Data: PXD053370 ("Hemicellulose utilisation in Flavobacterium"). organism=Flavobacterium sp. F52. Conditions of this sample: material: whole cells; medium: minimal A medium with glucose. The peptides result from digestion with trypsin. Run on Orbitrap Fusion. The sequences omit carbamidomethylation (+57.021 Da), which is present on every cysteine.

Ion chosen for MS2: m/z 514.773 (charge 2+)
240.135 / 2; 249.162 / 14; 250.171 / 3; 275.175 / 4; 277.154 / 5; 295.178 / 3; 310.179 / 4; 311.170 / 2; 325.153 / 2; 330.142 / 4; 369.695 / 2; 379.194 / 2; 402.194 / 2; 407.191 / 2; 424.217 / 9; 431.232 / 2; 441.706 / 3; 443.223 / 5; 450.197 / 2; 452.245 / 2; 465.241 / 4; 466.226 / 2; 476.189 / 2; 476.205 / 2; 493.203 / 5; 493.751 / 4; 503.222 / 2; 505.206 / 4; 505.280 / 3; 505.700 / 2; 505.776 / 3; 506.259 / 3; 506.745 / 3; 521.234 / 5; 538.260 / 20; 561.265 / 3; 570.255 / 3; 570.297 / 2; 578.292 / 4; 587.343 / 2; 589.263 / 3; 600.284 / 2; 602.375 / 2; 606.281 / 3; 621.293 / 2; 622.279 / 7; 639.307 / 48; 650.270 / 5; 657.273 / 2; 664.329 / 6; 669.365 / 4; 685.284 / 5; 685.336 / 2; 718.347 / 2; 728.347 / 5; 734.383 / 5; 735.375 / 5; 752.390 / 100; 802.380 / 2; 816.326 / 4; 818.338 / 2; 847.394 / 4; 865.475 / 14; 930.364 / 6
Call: YIITNNYK
Conf.: almost certain
Mods: none | Molecular formula: C48H73N11O14 | Theoretical neutral mass: 1027.5338 Da | Bond coverage: 6 of 7 | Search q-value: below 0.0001 | Stretches of unproven order: Y7-K8
What each peak is: 310.18 y2; 424.22 y3; 538.26 y4; 639.31 y5; 752.39 y6; 865.48 y7; 277.15 b2; 407.19 y3-NH3; 521.23 y4-NH3; 621.29 y5-H2O; 622.28 y5-NH3; 734.38 y6-H2O; 249.16 a2; 506.26 parent-NH3++; 330.14 int(TNN); 443.22 int(ITNN); 493.20 int(TNNY)
Further peaks fit a co-eluting peptide: VNMDMYEK, charge 2, m/z 515.22; its peaks: 570.26 y4; 685.28 y5; 816.33 y6; 930.36 y7